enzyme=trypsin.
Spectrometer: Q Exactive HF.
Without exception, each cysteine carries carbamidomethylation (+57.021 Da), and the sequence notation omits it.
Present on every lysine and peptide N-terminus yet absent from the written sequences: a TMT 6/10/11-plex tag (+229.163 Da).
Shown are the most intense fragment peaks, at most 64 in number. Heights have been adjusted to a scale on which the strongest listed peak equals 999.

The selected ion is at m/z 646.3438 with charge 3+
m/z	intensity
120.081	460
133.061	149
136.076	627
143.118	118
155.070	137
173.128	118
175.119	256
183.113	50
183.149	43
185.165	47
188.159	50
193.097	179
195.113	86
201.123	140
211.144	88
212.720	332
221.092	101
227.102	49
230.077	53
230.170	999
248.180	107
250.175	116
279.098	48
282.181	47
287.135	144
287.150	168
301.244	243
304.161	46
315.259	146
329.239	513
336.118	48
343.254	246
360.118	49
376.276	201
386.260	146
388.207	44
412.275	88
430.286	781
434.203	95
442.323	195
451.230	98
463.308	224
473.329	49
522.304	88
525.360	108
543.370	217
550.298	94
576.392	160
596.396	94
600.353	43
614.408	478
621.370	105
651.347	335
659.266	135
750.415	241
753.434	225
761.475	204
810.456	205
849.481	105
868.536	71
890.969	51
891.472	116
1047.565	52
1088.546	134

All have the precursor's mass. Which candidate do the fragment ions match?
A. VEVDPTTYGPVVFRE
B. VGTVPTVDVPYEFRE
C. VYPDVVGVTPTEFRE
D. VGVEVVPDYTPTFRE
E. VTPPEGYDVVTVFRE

Result: E, VTPPEGYDVVTVFRE. The b and y ion matches total 4 for A, 4 for B, 3 for C, 4 for D and 11 for E.

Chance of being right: 0.99
Explained peaks:
- y2 +RE, 304.161
- y3 +F, 451.230
- y4 +V, 550.298
- y5 +T, 651.347
- y6 +V, 750.415
- y7 +V, 849.481
- b1 +V, 329.239
- b2 +T, 430.286
- b5 +PPE, 753.434
- b6 +G, 810.456
- b8 +YD, 1088.546
- y2-NH3, 287.135
- y3-NH3, 434.203
- b2-H2O, 412.275
- a1, 301.244
- internal-GYD, 336.118
- internal-PPEGYD, 659.266
- imm. F, 120.081
- imm. Y, 136.076
- intact tag, 230.170